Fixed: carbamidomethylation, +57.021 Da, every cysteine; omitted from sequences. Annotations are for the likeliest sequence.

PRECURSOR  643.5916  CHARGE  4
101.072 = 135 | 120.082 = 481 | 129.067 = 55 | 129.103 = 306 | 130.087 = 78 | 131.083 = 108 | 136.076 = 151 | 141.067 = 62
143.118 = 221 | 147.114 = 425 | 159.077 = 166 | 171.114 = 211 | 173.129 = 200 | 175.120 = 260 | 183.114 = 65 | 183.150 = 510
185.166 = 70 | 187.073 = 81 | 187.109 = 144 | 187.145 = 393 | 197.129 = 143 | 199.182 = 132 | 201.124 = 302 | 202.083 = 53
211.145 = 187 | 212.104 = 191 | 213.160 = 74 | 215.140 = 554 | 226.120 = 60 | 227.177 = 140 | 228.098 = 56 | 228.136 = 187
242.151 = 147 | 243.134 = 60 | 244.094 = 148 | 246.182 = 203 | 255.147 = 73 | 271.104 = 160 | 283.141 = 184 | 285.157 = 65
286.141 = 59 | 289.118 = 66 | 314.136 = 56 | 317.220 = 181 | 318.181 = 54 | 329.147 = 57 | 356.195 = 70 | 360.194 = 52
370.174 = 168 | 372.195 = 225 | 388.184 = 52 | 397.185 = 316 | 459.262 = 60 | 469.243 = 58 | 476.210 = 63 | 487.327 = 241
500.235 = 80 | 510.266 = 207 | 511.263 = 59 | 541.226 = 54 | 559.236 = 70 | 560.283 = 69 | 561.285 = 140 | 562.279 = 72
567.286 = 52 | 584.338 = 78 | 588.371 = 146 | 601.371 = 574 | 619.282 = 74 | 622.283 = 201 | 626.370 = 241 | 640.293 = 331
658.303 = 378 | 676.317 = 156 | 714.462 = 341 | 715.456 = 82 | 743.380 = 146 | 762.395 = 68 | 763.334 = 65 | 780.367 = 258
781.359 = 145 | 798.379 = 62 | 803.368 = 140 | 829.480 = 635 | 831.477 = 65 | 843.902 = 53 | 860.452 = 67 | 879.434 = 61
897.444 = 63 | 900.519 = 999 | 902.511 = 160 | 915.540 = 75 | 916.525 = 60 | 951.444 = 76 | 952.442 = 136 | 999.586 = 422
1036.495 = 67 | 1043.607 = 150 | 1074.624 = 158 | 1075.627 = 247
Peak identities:
129.10 → y1-H2O+
130.09 → y1-NH3+
131.08 → a2+
141.07 → b2-H2O+
147.11 → y1+
159.08 → b2+
202.08 → int SGG
228.10 → b3-H2O+
242.15 → int GLA
246.18 → y2+
283.14 → int PNA
285.16 → int LNG
286.14 → int VAD
317.22 → y3+
329.15 → b4-H2O+
356.20 → int NGLA
397.19 → int PNAN
487.33 → y5+
510.27 → int PNANI
559.24 → b6-H2O+
584.34 → y6-NH3+
601.37 → y6+
658.30 → b7-H2O+
676.32 → b7+
829.48 → y8+
900.52 → y9+
999.59 → y10+
Putative IDs:
#1 GTSTETVPNANISGGSVVADLNGLAVK | probable
Modified residues: none
Molecular formula: C108H183N31O41
Theoretical neutral mass: 2570.3188 Da
Error: +7.2 ppm
Intensity explained: 37%
Bond coverage: 10 of 26
From protein: Aldehyde oxidase (AOX1, Q06278)
Taxon: Homo sapiens
Neutral mass: 2570.337 Da
Stretches of unproven order: G1-T2, S3-V7, P8-V17, D20-L21, G23-L24

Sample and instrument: Taxonomy: Homo sapiens. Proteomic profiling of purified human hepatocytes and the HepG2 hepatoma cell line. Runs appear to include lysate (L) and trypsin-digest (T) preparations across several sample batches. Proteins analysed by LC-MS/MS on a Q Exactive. The sample: method: Q Exactive, LC-MS/MS. Digestion protease: trypsin. How were the ions fragmented? By HCD.